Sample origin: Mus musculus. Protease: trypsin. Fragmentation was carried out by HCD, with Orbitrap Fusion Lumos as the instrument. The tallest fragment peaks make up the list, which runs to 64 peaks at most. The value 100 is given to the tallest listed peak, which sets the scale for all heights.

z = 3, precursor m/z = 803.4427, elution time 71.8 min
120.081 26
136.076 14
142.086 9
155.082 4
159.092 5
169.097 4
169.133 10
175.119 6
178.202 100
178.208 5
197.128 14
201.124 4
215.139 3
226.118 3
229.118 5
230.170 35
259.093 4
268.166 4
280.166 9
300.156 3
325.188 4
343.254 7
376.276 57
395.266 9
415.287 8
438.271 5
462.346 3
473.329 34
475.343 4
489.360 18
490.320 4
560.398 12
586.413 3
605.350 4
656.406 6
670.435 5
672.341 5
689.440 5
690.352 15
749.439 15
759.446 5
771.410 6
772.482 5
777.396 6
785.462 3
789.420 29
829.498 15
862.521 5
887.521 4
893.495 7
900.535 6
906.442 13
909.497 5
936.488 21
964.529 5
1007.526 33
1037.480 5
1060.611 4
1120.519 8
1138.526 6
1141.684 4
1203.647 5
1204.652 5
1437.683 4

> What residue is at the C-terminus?
Residue: lysine (K).

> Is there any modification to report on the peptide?
Yes. Modification list: a TMT 6/10/11-plex tag on the N-terminus, oxidation on M14 and a TMT 6/10/11-plex tag on K18.

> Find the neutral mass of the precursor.
Applying (m/z − 1.00728) × 3 yields 2407.306 Da.

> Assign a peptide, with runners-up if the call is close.
(tmt)-ETETVFAPVIQAGM(ox)EALK(tmt) (99%)

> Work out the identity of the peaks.
- 376.276: y1
- 489.360: y2
- 560.398: y3
- 689.440: y4
- 893.495: y6
- 964.529: y7
- 690.352: b4
- 789.420: b5
- 936.488: b6
- 1007.526: b7
- 1203.647: b9
- 772.482: y5-CH4SO
- 829.498: y6-CH4SO
- 900.535: y7-CH4SO
- 1141.684: y9-CH4SO
- 672.341: b4-H2O
- 771.410: b5-H2O
- 268.166: APV internal
- 438.271: PVIQ internal
- 120.081: Imm-F
- 230.170: whole tag
- 1204.652: b9 isotope

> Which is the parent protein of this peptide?
SEC24 homolog C, COPII coat complex component (Sec24c, G3X972), residues 616 to 633.

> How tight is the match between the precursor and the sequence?
Taking 803.4431 as the calculated m/z, the error equals -0.5 ppm.

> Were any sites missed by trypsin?
No.

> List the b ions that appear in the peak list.
b4, b5, b6, b7 and b9.